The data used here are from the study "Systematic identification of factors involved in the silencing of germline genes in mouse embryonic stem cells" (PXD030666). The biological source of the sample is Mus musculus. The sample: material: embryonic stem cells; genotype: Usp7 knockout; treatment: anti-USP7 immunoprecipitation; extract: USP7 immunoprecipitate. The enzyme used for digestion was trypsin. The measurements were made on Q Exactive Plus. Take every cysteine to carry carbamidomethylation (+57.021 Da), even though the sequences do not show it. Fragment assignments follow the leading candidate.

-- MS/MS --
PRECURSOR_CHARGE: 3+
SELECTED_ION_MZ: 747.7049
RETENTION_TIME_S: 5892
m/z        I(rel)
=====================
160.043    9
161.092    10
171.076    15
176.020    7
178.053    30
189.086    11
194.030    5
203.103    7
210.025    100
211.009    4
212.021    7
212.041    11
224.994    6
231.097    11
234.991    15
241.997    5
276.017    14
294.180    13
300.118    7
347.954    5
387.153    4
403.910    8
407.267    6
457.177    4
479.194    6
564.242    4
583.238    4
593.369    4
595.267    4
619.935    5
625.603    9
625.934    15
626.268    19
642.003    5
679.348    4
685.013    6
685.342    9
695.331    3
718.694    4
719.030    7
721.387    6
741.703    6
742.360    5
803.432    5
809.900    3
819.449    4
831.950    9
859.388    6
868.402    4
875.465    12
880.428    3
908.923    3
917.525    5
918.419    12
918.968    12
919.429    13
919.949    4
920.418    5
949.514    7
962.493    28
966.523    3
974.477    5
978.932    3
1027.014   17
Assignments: y2 +FK (294.180), y3 +L (407.267), y5 +SV (593.369), y8 +IME (966.523), y13++ (803.432), y14++ +G (831.950), y15++ +S (875.465), y16++ +S (918.968), y17++ +S (962.493), y18++ +E (1027.014), y18+++ (685.013), y19+++ +T (718.694), b2 +ST (189.086), b16++ (868.402), b18++ +VL (974.477), y8-NH3 (949.514), b2-H2O (171.076), b3-H2O (300.118), b4-H2O (387.153), b16-H2O++ (859.388), b17-H2O++ (908.923), a2 (161.092), parent-H2O+++ (741.703), y18+++ 13C (685.342), y19+++ 13C (719.030)
Proposed peptide: STESSSGPKREEIMESVLFK
Reliability: very strong
Mods: none
Matched intensity: 35%
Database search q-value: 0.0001
Protein: Ataxin-2 (Atxn2, O70305)
Protein positions: 282-301
Stretches of unproven order: P8-E12, I13-E15, F19-K20